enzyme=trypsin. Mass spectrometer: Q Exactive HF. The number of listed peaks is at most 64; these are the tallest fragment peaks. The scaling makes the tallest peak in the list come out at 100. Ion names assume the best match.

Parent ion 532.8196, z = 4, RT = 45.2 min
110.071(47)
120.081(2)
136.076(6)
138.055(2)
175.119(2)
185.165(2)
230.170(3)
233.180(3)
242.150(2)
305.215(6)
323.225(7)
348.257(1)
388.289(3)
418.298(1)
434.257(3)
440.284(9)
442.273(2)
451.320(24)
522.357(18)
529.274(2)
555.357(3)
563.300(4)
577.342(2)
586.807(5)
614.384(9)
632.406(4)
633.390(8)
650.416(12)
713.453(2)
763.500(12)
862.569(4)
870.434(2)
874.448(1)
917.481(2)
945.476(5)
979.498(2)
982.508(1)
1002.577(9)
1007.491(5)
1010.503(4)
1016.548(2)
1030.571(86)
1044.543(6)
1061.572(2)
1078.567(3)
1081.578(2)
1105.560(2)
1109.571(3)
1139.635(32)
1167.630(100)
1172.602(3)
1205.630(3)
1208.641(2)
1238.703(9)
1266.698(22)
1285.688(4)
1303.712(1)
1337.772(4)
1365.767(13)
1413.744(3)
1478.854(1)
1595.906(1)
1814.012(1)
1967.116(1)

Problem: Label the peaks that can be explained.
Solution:
y1 +K(tmtpro)	451.320
y2 +A	522.357
y3 +Q	650.416
y4 +I	763.500
y5 +V	862.569
b3 +EAK(tmtpro)	633.390
b7	1167.630
b8 +V	1266.698
b9 +V	1365.767
b10 +I	1478.854
y3-H2O	632.406
b5-NH3	874.448
a7	1139.635
a8	1238.703
a9	1337.772
internal IQ	242.150
internal VVIQ	440.284
Imm-Y	136.076
cleaved tag	305.215

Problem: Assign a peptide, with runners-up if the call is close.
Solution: EAK(tmtpro)EEYLVVIQAK(tmtpro) (prob. 0.99)

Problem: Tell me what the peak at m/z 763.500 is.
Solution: Peak m/z 763.500 -> y4: the last 4 residues (IQAK), charge 1+.

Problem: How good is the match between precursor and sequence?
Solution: The calculated m/z equals 532.8182; accordingly, the error equals +2.6 ppm.

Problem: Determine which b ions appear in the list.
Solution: b3, b7, b8, b9 and b10.

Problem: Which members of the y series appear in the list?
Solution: y1, y2, y3, y4 and y5.